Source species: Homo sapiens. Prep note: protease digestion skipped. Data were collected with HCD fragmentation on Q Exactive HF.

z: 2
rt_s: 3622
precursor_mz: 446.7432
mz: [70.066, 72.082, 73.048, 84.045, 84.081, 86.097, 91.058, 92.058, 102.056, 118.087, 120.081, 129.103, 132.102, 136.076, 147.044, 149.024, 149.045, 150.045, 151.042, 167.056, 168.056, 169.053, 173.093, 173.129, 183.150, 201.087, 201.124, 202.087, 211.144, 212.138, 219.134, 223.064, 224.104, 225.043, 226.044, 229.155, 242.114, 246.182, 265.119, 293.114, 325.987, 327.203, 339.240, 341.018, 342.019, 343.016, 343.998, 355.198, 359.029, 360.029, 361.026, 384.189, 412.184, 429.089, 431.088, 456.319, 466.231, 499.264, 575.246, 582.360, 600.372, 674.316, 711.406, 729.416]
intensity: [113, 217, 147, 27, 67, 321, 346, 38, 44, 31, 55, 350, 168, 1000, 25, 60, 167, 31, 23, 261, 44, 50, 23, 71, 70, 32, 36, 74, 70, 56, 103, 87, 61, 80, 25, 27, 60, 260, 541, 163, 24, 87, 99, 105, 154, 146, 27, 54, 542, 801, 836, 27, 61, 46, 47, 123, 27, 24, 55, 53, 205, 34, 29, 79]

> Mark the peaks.
118.087: y1 +V
246.182: y2 +K
456.319: y4 +PI
600.372: y6 +GS
729.416: y7 +E
293.114: b2 +YE
229.155: y2-NH3
582.360: y6-H2O
711.406: y7-H2O
265.119: a2
224.104: internal GSP-H2O
242.114: internal GSP
339.240: internal PIK
355.198: internal GSPI
70.066: imm. P
72.082: imm. V
84.045: imm. E-H2O
84.081: imm. K-NH3
86.097: imm. L/I
102.056: imm. E
136.076: imm. Y

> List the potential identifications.
1. YEGSPIKV 99%

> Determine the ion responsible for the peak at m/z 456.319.
Assignment for m/z 456.319: y4, i.e. the last 4 residues (PIKV), charge 1+.

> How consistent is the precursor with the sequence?
With a calculated m/z of 446.7424, the error comes to +1.9 ppm.

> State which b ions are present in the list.
b2.

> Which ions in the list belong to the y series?
y1, y2, y4, y6 and y7.